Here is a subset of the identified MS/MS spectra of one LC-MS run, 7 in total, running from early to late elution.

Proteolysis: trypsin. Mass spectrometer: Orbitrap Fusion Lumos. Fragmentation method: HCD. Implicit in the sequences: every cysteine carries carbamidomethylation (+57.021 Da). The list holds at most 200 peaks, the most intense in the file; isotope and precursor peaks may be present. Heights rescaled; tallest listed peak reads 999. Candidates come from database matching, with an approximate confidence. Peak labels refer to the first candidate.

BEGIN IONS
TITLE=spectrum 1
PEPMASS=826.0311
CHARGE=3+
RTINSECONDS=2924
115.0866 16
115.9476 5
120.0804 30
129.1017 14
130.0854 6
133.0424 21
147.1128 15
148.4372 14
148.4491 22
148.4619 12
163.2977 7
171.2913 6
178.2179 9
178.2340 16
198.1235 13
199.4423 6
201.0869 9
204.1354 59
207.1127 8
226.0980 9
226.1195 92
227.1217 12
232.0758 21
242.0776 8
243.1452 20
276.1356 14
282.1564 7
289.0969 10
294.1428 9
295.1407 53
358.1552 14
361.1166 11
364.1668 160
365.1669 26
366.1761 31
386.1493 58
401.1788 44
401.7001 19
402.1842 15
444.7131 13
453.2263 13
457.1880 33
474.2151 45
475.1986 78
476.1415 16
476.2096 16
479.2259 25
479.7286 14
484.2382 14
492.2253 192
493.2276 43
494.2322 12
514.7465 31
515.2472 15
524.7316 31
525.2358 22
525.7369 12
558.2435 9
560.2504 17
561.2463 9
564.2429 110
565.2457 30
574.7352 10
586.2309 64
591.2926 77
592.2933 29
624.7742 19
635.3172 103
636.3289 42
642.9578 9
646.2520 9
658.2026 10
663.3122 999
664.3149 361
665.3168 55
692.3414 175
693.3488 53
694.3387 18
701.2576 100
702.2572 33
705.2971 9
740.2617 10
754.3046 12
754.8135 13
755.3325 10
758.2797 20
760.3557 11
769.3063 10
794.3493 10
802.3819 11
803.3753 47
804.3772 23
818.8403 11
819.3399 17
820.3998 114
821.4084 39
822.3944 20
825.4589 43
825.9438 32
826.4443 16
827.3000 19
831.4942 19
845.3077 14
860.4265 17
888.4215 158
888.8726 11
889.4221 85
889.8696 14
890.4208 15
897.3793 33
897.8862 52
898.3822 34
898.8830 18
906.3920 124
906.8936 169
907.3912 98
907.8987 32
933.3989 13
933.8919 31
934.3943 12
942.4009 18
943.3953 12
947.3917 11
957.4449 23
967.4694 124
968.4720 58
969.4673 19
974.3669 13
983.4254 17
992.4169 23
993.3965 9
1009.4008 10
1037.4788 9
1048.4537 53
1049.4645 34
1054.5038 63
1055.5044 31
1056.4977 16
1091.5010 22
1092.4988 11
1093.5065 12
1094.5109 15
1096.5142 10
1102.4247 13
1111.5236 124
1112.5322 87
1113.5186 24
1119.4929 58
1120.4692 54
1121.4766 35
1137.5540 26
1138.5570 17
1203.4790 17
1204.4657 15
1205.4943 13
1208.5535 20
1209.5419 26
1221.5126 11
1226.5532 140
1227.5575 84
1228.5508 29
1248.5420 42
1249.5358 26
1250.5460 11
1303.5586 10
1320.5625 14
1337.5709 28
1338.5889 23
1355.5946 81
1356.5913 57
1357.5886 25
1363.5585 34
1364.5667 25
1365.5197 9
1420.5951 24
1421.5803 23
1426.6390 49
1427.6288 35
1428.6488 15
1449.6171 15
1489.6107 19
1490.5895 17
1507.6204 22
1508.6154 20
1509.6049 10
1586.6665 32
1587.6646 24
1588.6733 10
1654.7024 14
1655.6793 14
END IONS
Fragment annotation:
147.1128 → y1
204.1354 → y2
364.1668 → y3
492.2253 → y4
591.2926 → y5
692.3414 → y6
820.3998 → y7
967.4694 → y8
484.2382 → y8²⁺
1054.5038 → y9
1111.5236 → y10
1226.5532 → y11
1355.5946 → y12
1426.6390 → y13
1586.6665 → y14
906.3920 → y16²⁺
401.1788 → b3
564.2429 → b4
663.3122 → b5
888.4215 → b7
444.7131 → b7²⁺
1048.4537 → b8
524.7316 → b8²⁺
1119.4929 → b9
560.2504 → b9²⁺
1248.5420 → b10
624.7742 → b10²⁺
1363.5585 → b11
1420.5951 → b12
1507.6204 → b13
754.3046 → b13²⁺
1654.7024 → b14
942.4009 → b16²⁺
129.1017 → y1-H2O
130.0854 → y1-NH3
474.2151 → y4-H2O
475.1986 → y4-NH3
802.3819 → y7-H2O
803.3753 → y7-NH3
401.7001 → y7-H2O²⁺
1037.4788 → y9-NH3
1093.5065 → y10-H2O
1208.5535 → y11-H2O
1337.5709 → y12-H2O
897.3793 → y16-H2O²⁺
897.8862 → y16-NH3²⁺
1489.6107 → b13-H2O
1490.5895 → b13-NH3
818.8403 → b14-H2O²⁺
819.3399 → b14-NH3²⁺
933.3989 → b16-H2O²⁺
933.8919 → b16-NH3²⁺
983.4254 → b17-NH3²⁺
635.3172 → a5
860.4265 → a7
1091.5010 → a9
198.1235 → int(PQ-CO)
201.0869 → int(AE)
226.1195 → int(PQ)
232.0758 → int(CA)
276.1356 → int(FQ)
289.0969 → int(QC)
361.1166 → int(CAE)
386.1493 → int(PQC)
457.1880 → int(PQCA)
586.2309 → int(PQCAE)
701.2576 → int(PQCAED)
120.0804 → immonium F
133.0424 → immonium C(cam)
227.1217 → int(PQ) 13C
365.1669 → y3 13C
402.1842 → b3 13C
493.2276 → y4 13C
494.2322 → y4 13C2
525.2358 → b8²⁺ 13C
525.7369 → b8²⁺ 13C2
565.2457 → b4 13C
592.2933 → y5 13C
664.3149 → b5 13C
665.3168 → b5 13C2
693.3488 → y6 13C
702.2572 → int(PQCAED) 13C
804.3772 → y7-NH3 13C
821.4084 → y7 13C
889.4221 → b7 13C
890.4208 → b7 13C2
898.3822 → y16-NH3²⁺ 13C
898.8830 → y16-NH3²⁺ 13C2
906.8936 → y16²⁺ 13C
907.3912 → y16²⁺ 13C2
907.8987 → y16²⁺ 13C3
934.3943 → b16-NH3²⁺ 13C
968.4720 → y8 13C
969.4673 → y8 13C2
1049.4645 → b8 13C
1055.5044 → y9 13C
1092.4988 → a9 13C
1094.5109 → y10-H2O 13C
1112.5322 → y10 13C
1227.5575 → y11 13C
1228.5508 → y11 13C2
1249.5358 → b10 13C
1250.5460 → b10 13C2
1356.5913 → y12 13C
1357.5886 → y12 13C2
1364.5667 → b11 13C
1508.6154 → b13 13C
1587.6646 → y14 13C
1588.6733 → y14 13C2
Putative peptide: REDYVPQCAEDGSFQTVQCGK selected as M+2
Match confidence: secure
Modified residues: only the fixed ones
Stretches of unproven order: R1-D3, P6-Q7

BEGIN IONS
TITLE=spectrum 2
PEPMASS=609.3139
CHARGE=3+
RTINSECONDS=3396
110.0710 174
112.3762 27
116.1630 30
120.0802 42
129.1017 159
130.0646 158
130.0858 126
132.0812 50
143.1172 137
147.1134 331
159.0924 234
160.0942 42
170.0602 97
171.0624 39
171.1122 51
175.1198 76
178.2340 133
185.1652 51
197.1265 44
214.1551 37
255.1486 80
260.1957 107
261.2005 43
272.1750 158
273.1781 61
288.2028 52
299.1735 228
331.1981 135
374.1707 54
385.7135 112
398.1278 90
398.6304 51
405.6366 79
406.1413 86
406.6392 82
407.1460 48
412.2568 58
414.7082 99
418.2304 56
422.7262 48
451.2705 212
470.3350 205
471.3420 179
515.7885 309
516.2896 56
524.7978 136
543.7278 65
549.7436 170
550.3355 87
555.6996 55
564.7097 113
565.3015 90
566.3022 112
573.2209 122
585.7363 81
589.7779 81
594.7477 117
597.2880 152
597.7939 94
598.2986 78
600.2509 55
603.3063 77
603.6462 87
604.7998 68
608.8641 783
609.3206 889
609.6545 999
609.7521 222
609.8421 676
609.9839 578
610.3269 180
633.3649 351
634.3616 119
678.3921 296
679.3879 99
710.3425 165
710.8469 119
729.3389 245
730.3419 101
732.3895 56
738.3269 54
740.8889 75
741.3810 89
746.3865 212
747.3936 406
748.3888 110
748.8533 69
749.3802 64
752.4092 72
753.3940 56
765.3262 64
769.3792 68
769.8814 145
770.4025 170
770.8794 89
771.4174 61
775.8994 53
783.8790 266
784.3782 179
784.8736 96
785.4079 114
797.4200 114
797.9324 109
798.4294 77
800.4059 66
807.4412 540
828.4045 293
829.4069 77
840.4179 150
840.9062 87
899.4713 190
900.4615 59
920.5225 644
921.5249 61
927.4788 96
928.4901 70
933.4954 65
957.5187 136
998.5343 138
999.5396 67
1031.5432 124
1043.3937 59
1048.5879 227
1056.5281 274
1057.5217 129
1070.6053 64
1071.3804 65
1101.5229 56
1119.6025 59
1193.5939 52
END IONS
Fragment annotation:
147.1134 → y1
260.1957 → y2
633.3649 → y5
385.7135 → y6²⁺
899.4713 → y7
998.5343 → y8
566.3022 → y15³⁺
729.3389 → b7
828.4045 → b8
414.7082 → b8²⁺
927.4788 → b9
1056.5281 → b10
1193.5939 → b11
597.2880 → b11²⁺
710.3425 → b13²⁺
783.8790 → b14²⁺
840.4179 → b15²⁺
129.1017 → y1-H2O
130.0858 → y1-NH3
752.4092 → y6-H2O
753.3940 → y6-NH3
603.3063 → precursor-H2O³⁺
609.3206 → precursor³⁺
374.1707 → int(PEF)
110.0710 → immonium H
120.0802 → immonium F
261.2005 → y2 13C
597.7939 → b11²⁺ 13C
598.2986 → b11²⁺ 13C2
603.6462 → precursor-H2O³⁺ 13C
609.6545 → precursor³⁺ 13C
609.9839 → precursor³⁺ 13C2
710.8469 → b13²⁺ 13C
730.3419 → b7 13C
784.3782 → b14²⁺ 13C
784.8736 → b14²⁺ 13C2
829.4069 → b8 13C
928.4901 → b9 13C
999.5396 → y8 13C
Putative peptide: EARPGSMVVEHPEFLK
Match confidence: secure
Modified residues: none
Stretches of unproven order: A2-M7, P12-E13

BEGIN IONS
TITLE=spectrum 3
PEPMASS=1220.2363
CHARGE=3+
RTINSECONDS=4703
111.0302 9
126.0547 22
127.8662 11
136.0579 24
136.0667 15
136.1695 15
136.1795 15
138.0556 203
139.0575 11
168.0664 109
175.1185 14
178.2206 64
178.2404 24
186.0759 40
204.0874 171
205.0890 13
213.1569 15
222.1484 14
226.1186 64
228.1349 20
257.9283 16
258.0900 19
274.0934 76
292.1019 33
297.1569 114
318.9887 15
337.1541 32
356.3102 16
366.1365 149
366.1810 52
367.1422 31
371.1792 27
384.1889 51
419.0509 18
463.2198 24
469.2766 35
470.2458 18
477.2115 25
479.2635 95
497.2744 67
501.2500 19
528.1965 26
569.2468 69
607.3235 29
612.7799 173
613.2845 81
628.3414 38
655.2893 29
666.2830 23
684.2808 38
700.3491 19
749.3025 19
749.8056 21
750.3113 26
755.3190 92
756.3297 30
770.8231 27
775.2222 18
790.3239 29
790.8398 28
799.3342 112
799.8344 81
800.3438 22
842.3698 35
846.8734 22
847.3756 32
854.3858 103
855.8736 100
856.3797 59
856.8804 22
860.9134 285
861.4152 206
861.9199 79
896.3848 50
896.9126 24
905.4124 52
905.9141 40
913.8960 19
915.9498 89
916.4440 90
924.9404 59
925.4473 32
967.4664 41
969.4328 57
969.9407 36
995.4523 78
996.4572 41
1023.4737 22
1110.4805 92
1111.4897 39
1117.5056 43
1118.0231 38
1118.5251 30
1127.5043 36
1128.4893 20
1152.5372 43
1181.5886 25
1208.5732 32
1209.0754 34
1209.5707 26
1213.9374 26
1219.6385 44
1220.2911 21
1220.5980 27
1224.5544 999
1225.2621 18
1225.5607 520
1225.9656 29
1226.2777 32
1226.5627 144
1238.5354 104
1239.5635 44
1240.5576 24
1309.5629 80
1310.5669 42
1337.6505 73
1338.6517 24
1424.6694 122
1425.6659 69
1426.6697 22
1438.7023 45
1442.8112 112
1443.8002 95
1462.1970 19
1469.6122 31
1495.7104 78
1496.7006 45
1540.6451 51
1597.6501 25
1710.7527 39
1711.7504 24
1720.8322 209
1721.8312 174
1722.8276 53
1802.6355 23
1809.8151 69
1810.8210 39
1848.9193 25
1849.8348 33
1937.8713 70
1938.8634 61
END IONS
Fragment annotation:
175.1185 → y1
569.2468 → y4
684.2808 → y5
755.3190 → y6
854.3858 → y7
967.4664 → y8
1127.5043 → y9
1224.5544 → y10
612.7799 → y10²⁺
1337.6505 → y11
1424.6694 → y12
1495.7104 → y13
1720.8322 → y15
860.9134 → y15²⁺
924.9404 → y16²⁺
366.1810 → b3
666.2830 → b6
896.3848 → b8
995.4523 → b9
1110.4805 → b10
1238.5354 → b12
1309.5629 → b13
655.2893 → b13²⁺
1469.6122 → b14
1540.6451 → b15
770.8231 → b15²⁺
1597.6501 → b16
799.3342 → b16²⁺
1710.7527 → b17
855.8736 → b17²⁺
1809.8151 → b18
905.4124 → b18²⁺
1937.8713 → b19
969.4328 → b19²⁺
1117.5056 → b22²⁺
915.9498 → y16-H2O²⁺
750.3113 → b7-NH3
790.3239 → b16-H2O²⁺
846.8734 → b17-H2O²⁺
847.3756 → b17-NH3²⁺
896.9126 → b18-NH3²⁺
1152.5372 → b23-NH3²⁺
1208.5732 → b24-H2O²⁺
226.1186 → int(QP)
228.1349 → int(VQ)
258.0900 → int(PC)
297.1569 → int(PQA)
371.1792 → int(IPC)
384.1889 → int(PQAS)
470.2458 → int(PCIV)
497.2744 → int(PQASI)
613.2845 → y10²⁺ 13C
799.8344 → b16²⁺ 13C
856.3797 → b17²⁺ 13C
856.8804 → b17²⁺ 13C2
861.4152 → y15²⁺ 13C
861.9199 → y15²⁺ 13C2
905.9141 → b18²⁺ 13C
916.4440 → y16-H2O²⁺ 13C
925.4473 → y16²⁺ 13C
969.9407 → b19²⁺ 13C
996.4572 → b9 13C
1111.4897 → b10 13C
1209.0754 → b24-H2O²⁺ 13C
1209.5707 → b24-H2O²⁺ 13C2
1225.5607 → y10 13C
1226.5627 → y10 13C2
1310.5669 → b13 13C
1338.6517 → y11 13C
1425.6659 → y12 13C
1426.6697 → y12 13C2
1711.7504 → b17 13C
1721.8312 → y15 13C
1722.8276 → y15 13C2
1810.8210 → b18 13C
1938.8634 → b19 13C
Putative peptide: LDHGQDTEVDGAACAGLVQPQASIPCIVADCAYR selected as M+1
Match confidence: secure
Modified residues: only the fixed ones
Stretches of unproven order: L1-H3, G4-D6, T7-E8, G11-A12, P20-Q21, C31-Y33

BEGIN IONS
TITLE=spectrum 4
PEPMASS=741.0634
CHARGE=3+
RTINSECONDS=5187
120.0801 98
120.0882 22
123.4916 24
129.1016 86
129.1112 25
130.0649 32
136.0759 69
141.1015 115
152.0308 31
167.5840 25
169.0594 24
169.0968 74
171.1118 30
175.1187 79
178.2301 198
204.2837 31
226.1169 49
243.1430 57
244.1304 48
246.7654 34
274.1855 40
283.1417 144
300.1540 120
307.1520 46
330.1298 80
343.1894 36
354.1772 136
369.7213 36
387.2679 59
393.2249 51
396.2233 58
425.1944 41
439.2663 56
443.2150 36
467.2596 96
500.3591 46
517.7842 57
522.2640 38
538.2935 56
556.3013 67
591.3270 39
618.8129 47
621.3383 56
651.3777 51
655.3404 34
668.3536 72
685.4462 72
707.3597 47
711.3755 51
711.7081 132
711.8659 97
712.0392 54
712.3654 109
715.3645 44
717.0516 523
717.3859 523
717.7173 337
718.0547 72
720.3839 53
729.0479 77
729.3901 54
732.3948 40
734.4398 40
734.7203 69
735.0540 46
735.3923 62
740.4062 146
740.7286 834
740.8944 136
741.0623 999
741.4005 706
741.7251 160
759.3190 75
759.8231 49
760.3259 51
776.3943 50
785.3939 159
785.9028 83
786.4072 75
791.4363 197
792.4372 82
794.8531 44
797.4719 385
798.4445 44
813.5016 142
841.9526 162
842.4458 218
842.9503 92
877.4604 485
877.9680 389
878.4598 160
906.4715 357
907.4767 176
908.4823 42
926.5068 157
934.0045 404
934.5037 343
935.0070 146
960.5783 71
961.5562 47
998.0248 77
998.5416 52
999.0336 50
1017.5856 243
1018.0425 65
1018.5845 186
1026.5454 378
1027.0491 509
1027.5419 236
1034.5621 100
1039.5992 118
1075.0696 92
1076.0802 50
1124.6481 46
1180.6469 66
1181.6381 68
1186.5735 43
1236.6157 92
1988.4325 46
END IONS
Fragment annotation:
175.1187 → y1
393.2249 → y3
522.2640 → y4
621.3383 → y5
791.4363 → y7
396.2233 → y7²⁺
906.4715 → y8
1034.5621 → y9
517.7842 → y9²⁺
1236.6157 → y11
618.8129 → y11²⁺
668.3536 → y12²⁺
711.8659 → y13²⁺
785.3939 → y14²⁺
841.9526 → y15²⁺
877.4604 → y16²⁺
934.0045 → y17²⁺
998.0248 → y18²⁺
1026.5454 → y19²⁺
1075.0696 → y20²⁺
717.0516 → y20³⁺
169.0968 → b2
226.1169 → b3
354.1772 → b4
467.2596 → b5
538.2935 → b6
651.3777 → b7
798.4445 → b8
715.3645 → b14²⁺
776.3943 → y14-H2O²⁺
1018.0425 → y19-NH3²⁺
141.1015 → a2
439.2663 → a5
734.7203 → precursor-H2O³⁺
740.7286 → precursor³⁺
171.1118 → int(GL)
244.1304 → int(DK)
283.1417 → int(PGQ)
120.0801 → immonium F
712.3654 → y13²⁺ 13C
717.3859 → y20³⁺ 13C
717.7173 → y20³⁺ 13C2
718.0547 → y20³⁺ 13C3
735.0540 → precursor-H2O³⁺ 13C
735.3923 → precursor-H2O³⁺ 13C2
741.0623 → precursor³⁺ 13C
741.4005 → precursor³⁺ 13C2
792.4372 → y7 13C
877.9680 → y16²⁺ 13C
907.4767 → y8 13C
908.4823 → y8 13C2
934.5037 → y17²⁺ 13C
935.0070 → y17²⁺ 13C2
1027.0491 → y19²⁺ 13C
1027.5419 → y19²⁺ 13C2
Putative peptide: APGQLALFSVSDKN[Deamidated]GLVEFAR selected as M+1
Match confidence: probable
Modified residues: deamidation on N14
Stretches of unproven order: S11-D12, G15-L16, F19-A20

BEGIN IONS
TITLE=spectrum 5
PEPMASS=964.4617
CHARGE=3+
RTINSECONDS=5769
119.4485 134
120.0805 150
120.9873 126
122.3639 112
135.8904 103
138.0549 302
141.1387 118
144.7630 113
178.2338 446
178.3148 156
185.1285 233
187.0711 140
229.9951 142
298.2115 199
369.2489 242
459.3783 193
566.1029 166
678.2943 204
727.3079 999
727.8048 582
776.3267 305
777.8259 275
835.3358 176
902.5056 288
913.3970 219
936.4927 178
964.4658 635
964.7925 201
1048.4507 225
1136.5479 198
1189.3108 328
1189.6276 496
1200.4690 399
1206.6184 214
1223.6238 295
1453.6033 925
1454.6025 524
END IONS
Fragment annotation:
776.3267 → y8
913.3970 → y9
1200.4690 → y12
1453.6033 → y15
727.3079 → y15²⁺
777.8259 → y16²⁺
185.1285 → b2
298.2115 → b3
369.2489 → b4
902.5056 → b8
1223.6238 → b11
187.0711 → y2-H2O
1206.6184 → b11-NH3
120.0805 → immonium F
727.8048 → y15²⁺ 13C
1454.6025 → y15 13C
Putative peptide: ALLALQEYFSSLTPGVGDDHPSWGSGEG selected as M+1
Match confidence: probable
Modified residues: none
Stretches of unproven order: A1-L2, L5-Y8, F9-S11, P14-V16, G17-D19, P21-G28

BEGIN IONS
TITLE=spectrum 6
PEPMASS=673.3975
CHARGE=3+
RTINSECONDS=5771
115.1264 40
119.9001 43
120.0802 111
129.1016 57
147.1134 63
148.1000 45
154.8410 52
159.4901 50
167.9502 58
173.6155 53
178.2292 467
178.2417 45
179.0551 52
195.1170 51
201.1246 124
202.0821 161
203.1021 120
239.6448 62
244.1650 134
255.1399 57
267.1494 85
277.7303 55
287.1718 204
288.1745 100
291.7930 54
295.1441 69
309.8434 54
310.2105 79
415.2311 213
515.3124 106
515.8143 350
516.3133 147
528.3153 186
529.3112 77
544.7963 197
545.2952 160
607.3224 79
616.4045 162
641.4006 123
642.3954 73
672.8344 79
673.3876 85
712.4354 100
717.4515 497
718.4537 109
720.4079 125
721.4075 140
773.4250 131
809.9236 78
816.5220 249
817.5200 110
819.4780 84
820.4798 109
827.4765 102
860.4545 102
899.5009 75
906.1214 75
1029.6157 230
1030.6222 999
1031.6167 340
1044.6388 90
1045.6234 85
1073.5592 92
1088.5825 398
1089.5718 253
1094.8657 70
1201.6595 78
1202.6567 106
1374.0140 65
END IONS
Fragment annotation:
147.1134 → y1
616.4045 → y6
717.4515 → y7
816.5220 → y8
1044.6388 → y10
773.4250 → b7
860.4545 → b8
1088.5825 → b10
544.7963 → b10²⁺
1201.6595 → b11
129.1016 → y1-H2O
827.4765 → b16-NH3²⁺
120.0802 → immonium F
545.2952 → b10²⁺ 13C
718.4537 → y7 13C
817.5200 → y8 13C
1202.6567 → b11 13C
Putative peptide: AGVRELFSLDLVTGVLTVK selected as M+1
Match confidence: probable
Modified residues: none
Stretches of unproven order: A1-F7, G14-V18

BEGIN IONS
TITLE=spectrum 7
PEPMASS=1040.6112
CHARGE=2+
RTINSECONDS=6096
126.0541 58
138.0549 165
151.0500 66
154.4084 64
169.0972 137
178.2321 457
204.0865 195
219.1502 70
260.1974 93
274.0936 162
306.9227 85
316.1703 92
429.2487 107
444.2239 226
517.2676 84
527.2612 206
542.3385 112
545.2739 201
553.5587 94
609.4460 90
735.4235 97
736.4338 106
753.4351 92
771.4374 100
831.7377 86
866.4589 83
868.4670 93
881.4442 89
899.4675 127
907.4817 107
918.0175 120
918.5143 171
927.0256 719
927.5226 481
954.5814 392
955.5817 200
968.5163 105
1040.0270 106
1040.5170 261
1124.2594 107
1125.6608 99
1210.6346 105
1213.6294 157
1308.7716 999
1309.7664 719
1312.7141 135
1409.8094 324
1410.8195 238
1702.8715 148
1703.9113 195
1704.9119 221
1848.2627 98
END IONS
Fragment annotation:
260.1974 → y2
954.5814 → y8
1308.7716 → y12
1409.8094 → y13
927.0256 → y17²⁺
542.3385 → b5
771.4374 → b7
918.0175 → y17-H2O²⁺
918.5143 → y17-NH3²⁺
753.4351 → b7-H2O
169.0972 → int(PA)
429.2487 → int(LPAF)
444.2239 → int(PAFQ)
545.2739 → int(PAFQT)
927.5226 → y17²⁺ 13C
955.5817 → y8 13C
1309.7664 → y12 13C
1410.8195 → y13 13C
Putative peptide: LLPAFQTPSGIPWALLNIK selected as M+1
Match confidence: probable
Modified residues: none
Stretches of unproven order: P3-F5, P8-I11, P12-N17, I18-K19